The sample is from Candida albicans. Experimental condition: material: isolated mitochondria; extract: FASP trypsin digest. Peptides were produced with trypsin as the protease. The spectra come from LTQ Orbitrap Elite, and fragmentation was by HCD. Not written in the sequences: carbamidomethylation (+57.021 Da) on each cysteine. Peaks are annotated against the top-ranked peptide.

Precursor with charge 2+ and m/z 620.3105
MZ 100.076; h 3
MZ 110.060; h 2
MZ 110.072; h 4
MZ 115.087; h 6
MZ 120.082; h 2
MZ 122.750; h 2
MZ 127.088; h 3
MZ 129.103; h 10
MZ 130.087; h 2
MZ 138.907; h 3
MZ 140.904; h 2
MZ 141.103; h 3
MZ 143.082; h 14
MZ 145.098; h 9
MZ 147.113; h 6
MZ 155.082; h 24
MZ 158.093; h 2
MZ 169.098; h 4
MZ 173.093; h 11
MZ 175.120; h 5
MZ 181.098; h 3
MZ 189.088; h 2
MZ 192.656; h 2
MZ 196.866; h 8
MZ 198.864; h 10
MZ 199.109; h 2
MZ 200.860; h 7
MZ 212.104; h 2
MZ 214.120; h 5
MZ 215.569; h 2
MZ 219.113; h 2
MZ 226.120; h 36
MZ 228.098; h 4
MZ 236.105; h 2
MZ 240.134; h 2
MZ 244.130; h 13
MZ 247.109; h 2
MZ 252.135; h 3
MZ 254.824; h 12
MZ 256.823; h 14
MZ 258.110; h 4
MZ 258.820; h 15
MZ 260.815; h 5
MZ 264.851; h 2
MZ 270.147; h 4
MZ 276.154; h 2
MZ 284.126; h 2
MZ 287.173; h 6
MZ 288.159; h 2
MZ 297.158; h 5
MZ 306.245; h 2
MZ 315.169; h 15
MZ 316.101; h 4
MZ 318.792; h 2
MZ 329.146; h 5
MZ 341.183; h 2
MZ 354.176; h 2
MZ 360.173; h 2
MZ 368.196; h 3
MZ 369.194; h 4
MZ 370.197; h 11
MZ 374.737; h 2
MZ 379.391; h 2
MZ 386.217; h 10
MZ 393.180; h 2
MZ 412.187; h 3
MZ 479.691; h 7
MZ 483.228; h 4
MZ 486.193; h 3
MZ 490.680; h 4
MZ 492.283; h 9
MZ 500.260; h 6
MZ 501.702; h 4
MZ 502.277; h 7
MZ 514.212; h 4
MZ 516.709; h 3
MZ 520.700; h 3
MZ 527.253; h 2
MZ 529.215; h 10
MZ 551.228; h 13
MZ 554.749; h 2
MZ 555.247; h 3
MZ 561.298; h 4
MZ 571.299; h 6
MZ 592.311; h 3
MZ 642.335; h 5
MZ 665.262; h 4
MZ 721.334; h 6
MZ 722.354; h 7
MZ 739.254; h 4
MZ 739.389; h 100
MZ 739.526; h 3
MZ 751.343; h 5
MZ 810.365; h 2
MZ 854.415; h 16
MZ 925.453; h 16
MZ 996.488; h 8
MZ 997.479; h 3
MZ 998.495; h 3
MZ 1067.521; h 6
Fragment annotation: [(115.087, "AA-CO internal"), (141.103, "PA-CO internal"), (143.082, "AA internal"), (145.098, "a2"), (155.082, "b2-H2O"), (158.093, "y1-NH3"), (169.098, "PA internal"), (173.093, "b2"), (175.120, "y1"), (212.104, "NP internal"), (214.120, "AAA internal"), (226.120, "b3-H2O"), (240.134, "PAA internal"), (244.130, "b3"), (258.110, "AAD internal"), (284.126, "ADP internal"), (287.173, "a4"), (297.158, "b4-H2O"), (315.169, "b4"), (329.146, "AAAD internal"), (354.176, "PAAN internal"), (368.196, "b5-H2O"), (369.194, "y3-NH3"), (370.197, "y7^2+"), (386.217, "y3"), (500.260, "y4"), (571.299, "y5"), (642.335, "y6"), (722.354, "b9-H2O"), (739.389, "y7"), (925.453, "y9"), (996.488, "y10"), (1067.521, "y11")]
What it could be:
1. ATAAADPAANPNR (near certain)
Precursor error: +4.9 ppm
Intensity explained: 55%
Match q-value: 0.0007
Source protein: NADH dehydrogenase [ubiquinone] flavoprotein 1, mitochondrial (NDH51, Q59TD5)
Protein positions: 17-29
Protein's organism: Candida albicans